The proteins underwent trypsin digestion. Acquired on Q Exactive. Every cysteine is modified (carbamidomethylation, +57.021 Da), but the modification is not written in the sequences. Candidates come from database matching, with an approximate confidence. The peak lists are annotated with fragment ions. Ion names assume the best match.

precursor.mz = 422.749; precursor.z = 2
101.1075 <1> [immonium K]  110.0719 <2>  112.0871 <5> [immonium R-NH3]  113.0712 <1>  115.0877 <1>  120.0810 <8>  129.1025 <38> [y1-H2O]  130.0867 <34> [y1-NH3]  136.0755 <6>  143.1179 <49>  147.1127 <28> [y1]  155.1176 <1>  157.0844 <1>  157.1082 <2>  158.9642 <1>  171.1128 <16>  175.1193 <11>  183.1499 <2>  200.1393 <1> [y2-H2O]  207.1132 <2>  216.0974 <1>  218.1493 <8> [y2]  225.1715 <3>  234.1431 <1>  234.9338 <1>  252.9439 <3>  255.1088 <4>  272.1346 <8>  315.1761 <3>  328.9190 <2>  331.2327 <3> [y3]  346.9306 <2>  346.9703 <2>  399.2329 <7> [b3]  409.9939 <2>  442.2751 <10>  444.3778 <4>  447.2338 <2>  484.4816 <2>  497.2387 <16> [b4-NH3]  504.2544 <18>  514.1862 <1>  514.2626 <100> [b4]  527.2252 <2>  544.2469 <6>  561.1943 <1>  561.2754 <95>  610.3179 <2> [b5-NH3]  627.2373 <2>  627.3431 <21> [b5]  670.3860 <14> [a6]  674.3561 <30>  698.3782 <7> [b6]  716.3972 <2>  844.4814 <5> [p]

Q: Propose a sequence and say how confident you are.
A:
#1 RLEDLAK: high

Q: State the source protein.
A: peptidoglycan glycosyltransferase (FUT82_07635, A0AAE6ITC4, Treponema phagedenis), residues 779 to 785 (other genes whose proteins hold it: 1).